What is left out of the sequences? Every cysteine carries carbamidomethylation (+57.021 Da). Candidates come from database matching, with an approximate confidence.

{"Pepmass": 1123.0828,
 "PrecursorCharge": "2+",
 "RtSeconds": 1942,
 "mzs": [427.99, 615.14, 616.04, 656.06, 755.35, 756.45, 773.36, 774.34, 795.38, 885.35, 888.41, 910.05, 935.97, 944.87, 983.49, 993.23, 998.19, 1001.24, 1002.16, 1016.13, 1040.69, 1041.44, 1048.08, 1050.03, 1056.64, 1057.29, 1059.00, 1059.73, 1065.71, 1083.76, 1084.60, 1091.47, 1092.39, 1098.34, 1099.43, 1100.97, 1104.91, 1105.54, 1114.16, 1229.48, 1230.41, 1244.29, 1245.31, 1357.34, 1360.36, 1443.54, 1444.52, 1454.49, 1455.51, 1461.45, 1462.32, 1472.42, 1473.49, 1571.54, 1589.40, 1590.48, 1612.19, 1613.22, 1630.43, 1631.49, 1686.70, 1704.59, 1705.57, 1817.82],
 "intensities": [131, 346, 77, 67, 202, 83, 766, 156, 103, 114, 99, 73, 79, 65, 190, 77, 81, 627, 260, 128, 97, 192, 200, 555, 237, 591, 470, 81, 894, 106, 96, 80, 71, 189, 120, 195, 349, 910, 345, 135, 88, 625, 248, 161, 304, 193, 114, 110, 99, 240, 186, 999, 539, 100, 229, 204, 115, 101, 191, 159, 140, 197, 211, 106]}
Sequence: DQLAIDKTMIDLDGTPNKEK
How sure: very high
Lower-ranked matches: nothing close
Modifications: none
Error: +9.0 ppm
Share of listed intensity explained: 69%
Bonds covered: 13 of 19
Species: Trichococcus patagoniensis
Residues whose order the peaks leave open: Q2-L3, I10-D11, G14-T15, P16-E19
Assigned peaks:
mz,ion
427.99,b4
615.14,y5
616.04,y5 isotope
656.06,b6
773.36,y7
774.34,y7 isotope
795.38,y14 2+
885.35,b8
888.41,y8
935.97,y17-H2O 2+
944.87,y17 2+
998.19,b9-H2O
1001.24,y9
1002.16,y9 isotope
1016.13,b9
1050.03,b19 2+
1065.71,y19 2+
1098.34,y10-H2O
1099.43,y10-H2O isotope
1114.16,prec-H2O 2+
1229.48,y11
1230.41,y11 isotope
1244.29,b11
1245.31,b11 isotope
1357.34,b12
1360.36,y12
1443.54,y13-H2O
1444.52,y13-H2O isotope
1454.49,b13-H2O
1461.45,y13
1462.32,y13 isotope
1472.42,b13
1473.49,b13 isotope
1571.54,y14-H2O
1589.40,y14
1590.48,y14 isotope
1630.43,b15
1631.49,b15 isotope
1704.59,y15
1705.57,y15 isotope
1817.82,y16

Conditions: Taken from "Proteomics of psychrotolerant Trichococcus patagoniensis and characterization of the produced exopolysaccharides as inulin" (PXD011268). The sample comes from Trichococcus patagoniensis. Sample conditions: strain: DSM 18806T; material: cells; treatment: growth at 0 °C; extract: French press lysate, in-gel tryptic digest; fraction: gel slice c. The proteins underwent trypsin digestion. Instrument: LTQ Orbitrap, CID. Expect fragment mass errors of up to 0.5 m/z.